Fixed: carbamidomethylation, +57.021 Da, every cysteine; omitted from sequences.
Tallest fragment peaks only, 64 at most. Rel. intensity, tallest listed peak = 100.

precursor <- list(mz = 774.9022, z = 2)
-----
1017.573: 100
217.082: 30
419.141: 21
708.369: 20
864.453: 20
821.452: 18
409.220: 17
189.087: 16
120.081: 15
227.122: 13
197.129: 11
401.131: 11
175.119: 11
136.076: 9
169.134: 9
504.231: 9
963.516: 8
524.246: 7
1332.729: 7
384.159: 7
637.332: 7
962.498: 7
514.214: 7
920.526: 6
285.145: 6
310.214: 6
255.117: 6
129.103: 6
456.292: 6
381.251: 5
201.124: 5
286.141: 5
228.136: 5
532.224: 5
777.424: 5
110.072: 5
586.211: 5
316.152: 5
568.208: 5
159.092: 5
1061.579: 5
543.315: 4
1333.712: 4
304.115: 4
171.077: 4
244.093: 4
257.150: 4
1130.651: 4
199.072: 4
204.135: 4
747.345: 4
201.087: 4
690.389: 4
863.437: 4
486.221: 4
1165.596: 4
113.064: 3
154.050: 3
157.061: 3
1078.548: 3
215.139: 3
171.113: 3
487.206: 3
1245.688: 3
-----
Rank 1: SESDLPVIAIDSFR 0.99
Modifications: none
Monoisotopic mass: 1547.7831 Da
Precursor mass error: +4.3 ppm
Bonds covered: 11 of 13
Peak identities:
-----
1017.573: 100 "y9"
217.082: 30 "b2"
419.141: 21 "b4"
708.369: 20 "y6"
864.453: 20 "none"
821.452: 18 "y7"
409.220: 17 "y3"
189.087: 16 "a2"
120.081: 15 "imm F"
227.122: 13 "none"
197.129: 11 "int(PV)"
401.131: 11 "b4-H2O"
175.119: 11 "y1"
136.076: 9 "none"
169.134: 9 "int(PV-CO)"
504.231: 9 "a5"
963.516: 8 "none"
524.246: 7 "y4"
1332.729: 7 "y12"
384.159: 7 "none"
637.332: 7 "y5"
962.498: 7 "none"
514.214: 7 "b5-H2O"
920.526: 6 "y8"
285.145: 6 "none"
310.214: 6 "int(LPV)"
255.117: 6 "none"
129.103: 6 "none"
456.292: 6 "none"
381.251: 5 "int(PVIA)"
201.124: 5 "none"
286.141: 5 "none"
228.136: 5 "none"
532.224: 5 "b5"
777.424: 5 "none"
110.072: 5 "none"
586.211: 5 "none"
316.152: 5 "int(SDL)"
568.208: 5 "none"
159.092: 5 "none"
1061.579: 5 "none"
543.315: 4 "none"
1333.712: 4 "none"
304.115: 4 "b3"
171.077: 4 "none"
244.093: 4 "none"
257.150: 4 "none"
1130.651: 4 "y10"
199.072: 4 "b2-H2O"
204.135: 4 "none"
747.345: 4 "none"
201.087: 4 "none"
690.389: 4 "none"
863.437: 4 "none"
486.221: 4 "none"
1165.596: 4 "none"
113.064: 3 "none"
154.050: 3 "none"
157.061: 3 "none"
1078.548: 3 "none"
215.139: 3 "none"
171.113: 3 "none"
487.206: 3 "none"
1245.688: 3 "y11"
-----

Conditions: Protein digestion was performed with trypsin. Ions fragmented via HCD.